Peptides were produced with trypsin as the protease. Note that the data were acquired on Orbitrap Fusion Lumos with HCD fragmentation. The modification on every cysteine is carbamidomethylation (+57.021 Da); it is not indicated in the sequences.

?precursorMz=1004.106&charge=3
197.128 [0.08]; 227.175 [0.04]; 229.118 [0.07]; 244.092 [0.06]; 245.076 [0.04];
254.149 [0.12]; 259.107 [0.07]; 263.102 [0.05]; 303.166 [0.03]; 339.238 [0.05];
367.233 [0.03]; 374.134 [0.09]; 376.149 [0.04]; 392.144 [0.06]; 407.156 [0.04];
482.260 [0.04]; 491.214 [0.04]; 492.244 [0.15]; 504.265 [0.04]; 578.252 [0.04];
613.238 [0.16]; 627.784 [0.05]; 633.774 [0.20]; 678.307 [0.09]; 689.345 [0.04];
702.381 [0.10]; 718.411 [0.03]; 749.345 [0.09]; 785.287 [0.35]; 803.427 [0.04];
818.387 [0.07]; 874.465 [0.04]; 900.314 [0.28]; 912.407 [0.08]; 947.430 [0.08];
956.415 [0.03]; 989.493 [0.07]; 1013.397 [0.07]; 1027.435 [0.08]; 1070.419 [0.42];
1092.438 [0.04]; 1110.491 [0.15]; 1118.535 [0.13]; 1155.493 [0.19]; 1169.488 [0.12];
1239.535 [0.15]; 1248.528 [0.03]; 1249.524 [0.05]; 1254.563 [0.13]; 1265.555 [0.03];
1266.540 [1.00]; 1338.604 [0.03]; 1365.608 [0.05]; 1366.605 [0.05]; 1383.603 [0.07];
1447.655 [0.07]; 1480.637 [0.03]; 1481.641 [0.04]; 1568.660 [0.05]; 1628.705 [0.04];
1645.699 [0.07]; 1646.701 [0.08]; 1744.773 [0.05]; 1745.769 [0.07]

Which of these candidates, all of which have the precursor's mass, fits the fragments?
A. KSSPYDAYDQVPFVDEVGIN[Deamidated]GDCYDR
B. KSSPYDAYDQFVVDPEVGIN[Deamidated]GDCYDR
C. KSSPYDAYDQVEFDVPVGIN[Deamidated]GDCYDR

Answer: C
The counts of b and y ions that match are 15 for A, 13 for B and 22 for C.

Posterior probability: 0.99
Matched peaks:
ion	m/z
y(4)	613.238
y(6)	785.287
y(7)	900.314
y(8)	1013.397
y(9)	1070.419
y(10)	1169.488
y(11)	1266.540
y(11) 2+	633.774
y(12)	1365.608
y(13)	1480.637
b(3)	303.166
b(6)	678.307
b(7)	749.345
b(8)	912.407
b(9)	1027.435
b(10)	1155.493
b(10) 2+	578.252
b(11)	1254.563
b(11) 2+	627.784
b(12)	1383.603
b(14)	1645.699
b(15)	1744.773
y(11)-H2O	1248.528
y(11)-NH3	1249.524
VP internal	197.128
VE internal	229.118
DQ internal	244.092
PVG internal	254.149
FD internal	263.102
PVGI internal	367.233
EFD-H2O internal	374.134
PYD internal	376.149
EFD internal	392.144
YDQ internal	407.156
PVGIN[Deamidated] internal	482.260
VEFD internal	491.214
y(12) isotope	1366.605
y(13) isotope	1481.641
b(14) isotope	1646.701
b(15) isotope	1745.769